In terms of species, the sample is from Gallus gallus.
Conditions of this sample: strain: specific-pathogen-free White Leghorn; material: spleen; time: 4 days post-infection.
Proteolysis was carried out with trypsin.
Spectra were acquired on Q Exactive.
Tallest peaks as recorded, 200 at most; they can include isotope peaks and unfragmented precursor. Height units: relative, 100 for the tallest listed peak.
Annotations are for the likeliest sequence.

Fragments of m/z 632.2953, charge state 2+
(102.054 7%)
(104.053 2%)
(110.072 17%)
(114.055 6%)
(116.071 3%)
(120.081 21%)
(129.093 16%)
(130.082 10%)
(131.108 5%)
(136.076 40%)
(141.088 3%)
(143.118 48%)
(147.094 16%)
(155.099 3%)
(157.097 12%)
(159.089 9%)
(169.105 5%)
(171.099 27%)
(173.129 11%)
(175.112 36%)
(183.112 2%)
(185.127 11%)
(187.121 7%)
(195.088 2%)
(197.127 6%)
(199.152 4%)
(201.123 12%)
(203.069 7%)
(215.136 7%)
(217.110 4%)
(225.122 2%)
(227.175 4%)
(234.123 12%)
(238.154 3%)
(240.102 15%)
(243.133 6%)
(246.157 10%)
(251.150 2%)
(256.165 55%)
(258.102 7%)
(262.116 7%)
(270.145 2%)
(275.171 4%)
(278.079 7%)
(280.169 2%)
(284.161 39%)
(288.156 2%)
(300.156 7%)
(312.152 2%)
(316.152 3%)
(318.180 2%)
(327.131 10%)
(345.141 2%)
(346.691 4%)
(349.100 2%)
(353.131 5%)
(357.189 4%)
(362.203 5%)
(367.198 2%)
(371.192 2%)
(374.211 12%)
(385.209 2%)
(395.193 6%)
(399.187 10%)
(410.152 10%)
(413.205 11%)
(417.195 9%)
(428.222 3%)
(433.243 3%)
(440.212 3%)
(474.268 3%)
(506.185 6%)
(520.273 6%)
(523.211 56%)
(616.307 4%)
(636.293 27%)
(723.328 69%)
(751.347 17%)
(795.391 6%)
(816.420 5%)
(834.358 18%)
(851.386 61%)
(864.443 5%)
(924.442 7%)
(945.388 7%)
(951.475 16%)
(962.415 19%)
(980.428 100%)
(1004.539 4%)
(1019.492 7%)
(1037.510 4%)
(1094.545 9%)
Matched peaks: {"246.16": "y2 +AR", "374.21": "y3 +Q", "523.21": "y4 +C[Methylthio]", "636.29": "y5 +I", "723.33": "y6 +S", "851.39": "y7 +Q", "980.43": "y8 +E", "114.06": "b1 +[Acetyl]-A", "284.16": "b3 +GI", "413.21": "b4 +E", "357.19": "y3-NH3", "506.19": "y4-NH3", "834.36": "y7-NH3", "417.20": "y7-H2O^2+", "962.42": "y8-H2O", "395.19": "b4-H2O", "256.17": "a3", "385.21": "a4", "173.13": "int. SI-CO", "183.11": "int. SI-H2O", "201.12": "int. SI", "225.12": "int. IE-H2O", "243.13": "int. IE", "300.16": "int. GIE", "327.13": "int. EQS-H2O", "345.14": "int. EQS", "349.10": "int. C[Methylthio]QA", "371.19": "int. IEQ", "102.05": "E immonium"}
Matches:
  [Acetyl]-AGIEQSIC[Methylthio]QAR	confident
Modified residues: acetylation on the N-terminus and methylthio (MMTS) blocking on C8 | Theoretical neutral mass: 1262.5747 Da | Explained intensity: 51% | Backbone bonds with an ion: 8 of 10 | Precursor neutral mass: 1262.576 Da | Residues whose order the peaks leave open: G2-I3, A10-R11
Apparently also in the isolation window: YPSLSLHGIEGAFSASGAK [z=3] - y3 275.17, y4 362.20, y5 433.24, y6 520.27, y10 924.44, y12 1094.55